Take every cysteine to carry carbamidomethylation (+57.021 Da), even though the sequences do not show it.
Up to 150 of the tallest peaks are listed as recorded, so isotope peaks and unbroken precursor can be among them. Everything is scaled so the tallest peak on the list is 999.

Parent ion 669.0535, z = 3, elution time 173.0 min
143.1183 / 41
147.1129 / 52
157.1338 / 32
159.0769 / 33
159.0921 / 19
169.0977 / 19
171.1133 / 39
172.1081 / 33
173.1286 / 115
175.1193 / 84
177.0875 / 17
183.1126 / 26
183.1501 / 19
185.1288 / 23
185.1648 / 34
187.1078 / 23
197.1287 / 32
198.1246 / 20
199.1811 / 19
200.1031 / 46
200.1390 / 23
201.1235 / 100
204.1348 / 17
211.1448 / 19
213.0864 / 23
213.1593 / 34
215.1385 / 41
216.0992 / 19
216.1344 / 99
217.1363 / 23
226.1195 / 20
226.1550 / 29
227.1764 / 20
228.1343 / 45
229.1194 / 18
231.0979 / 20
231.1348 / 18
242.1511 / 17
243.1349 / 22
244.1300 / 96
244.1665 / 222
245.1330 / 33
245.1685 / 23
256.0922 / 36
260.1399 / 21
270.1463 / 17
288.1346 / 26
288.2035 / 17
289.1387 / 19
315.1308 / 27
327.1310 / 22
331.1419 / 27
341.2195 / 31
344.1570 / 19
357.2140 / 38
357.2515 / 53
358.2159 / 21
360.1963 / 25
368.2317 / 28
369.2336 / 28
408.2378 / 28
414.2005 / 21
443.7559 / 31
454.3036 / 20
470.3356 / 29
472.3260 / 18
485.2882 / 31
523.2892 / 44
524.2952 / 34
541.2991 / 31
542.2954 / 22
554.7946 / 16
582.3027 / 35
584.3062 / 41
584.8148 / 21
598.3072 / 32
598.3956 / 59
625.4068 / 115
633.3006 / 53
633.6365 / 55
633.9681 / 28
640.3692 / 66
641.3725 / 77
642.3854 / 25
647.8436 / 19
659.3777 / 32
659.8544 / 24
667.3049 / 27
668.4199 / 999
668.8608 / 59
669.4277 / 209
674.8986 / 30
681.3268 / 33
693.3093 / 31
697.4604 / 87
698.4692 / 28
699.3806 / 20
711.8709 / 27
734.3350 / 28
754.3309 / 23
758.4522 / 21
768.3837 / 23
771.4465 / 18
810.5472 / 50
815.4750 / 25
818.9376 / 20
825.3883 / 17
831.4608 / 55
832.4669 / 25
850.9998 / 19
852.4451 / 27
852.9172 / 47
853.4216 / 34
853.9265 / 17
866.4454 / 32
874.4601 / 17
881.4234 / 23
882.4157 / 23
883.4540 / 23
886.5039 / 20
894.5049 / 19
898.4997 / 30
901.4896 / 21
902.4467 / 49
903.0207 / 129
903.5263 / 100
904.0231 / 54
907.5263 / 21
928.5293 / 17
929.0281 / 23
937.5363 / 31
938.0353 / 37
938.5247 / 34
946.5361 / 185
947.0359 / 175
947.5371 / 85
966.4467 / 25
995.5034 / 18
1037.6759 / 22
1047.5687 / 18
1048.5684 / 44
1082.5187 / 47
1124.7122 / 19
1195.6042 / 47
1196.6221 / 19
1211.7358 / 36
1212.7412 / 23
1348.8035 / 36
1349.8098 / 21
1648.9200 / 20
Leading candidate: ISSQQLHSSGGLLVQILPK
Confidence: 99%
Modifications: none; Molecular formula: C89H153N25O27; Explained intensity: 32%; Backbone bonds with an ion: 14 of 18; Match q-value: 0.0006; Precursor neutral mass: 2004.139 Da
Fragment matches:
m/z 147.1129: y1
m/z 173.1286: a2
m/z 183.1126: b2-H2O
m/z 201.1235: b2
m/z 226.1550: y2-H2O
m/z 228.1343: int GGL
m/z 244.1665: y2
m/z 245.1685: y2 M+1
m/z 270.1463: b3-H2O
m/z 341.2195: int LVQ
m/z 344.1570: int SQQ
m/z 357.2515: y3
m/z 454.3036: int LLVQ
m/z 470.3356: y4
m/z 598.3072: b12 2+
m/z 598.3956: y5
m/z 674.8986: y13 2+
m/z 697.4604: y6
m/z 698.4692: y6 M+1
m/z 810.5472: y7
m/z 850.9998: y16-NH3 2+
m/z 894.5049: y17-NH3 2+
m/z 903.0207: y17 2+
m/z 903.5263: y17 2+ M+1
m/z 904.0231: y17 2+ M+2
m/z 937.5363: y18-H2O 2+
m/z 938.0353: y18-H2O 2+ M+1
m/z 946.5361: y18 2+
m/z 947.0359: y18 2+ M+1
m/z 947.5371: y18 2+ M+2
m/z 1037.6759: y10
m/z 1082.5187: b11
m/z 1124.7122: y11
m/z 1195.6042: b12
m/z 1211.7358: y12
m/z 1212.7412: y12 M+1
m/z 1348.8035: y13
m/z 1349.8098: y13 M+1
m/z 1648.9200: b16

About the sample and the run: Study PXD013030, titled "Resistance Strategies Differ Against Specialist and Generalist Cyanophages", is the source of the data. Recorded for this sample: organism: Synechococcus; treatment: cyanophage infection. Enzyme: trypsin. Peptides were fragmented with HCD and the spectra were recorded on Q Exactive.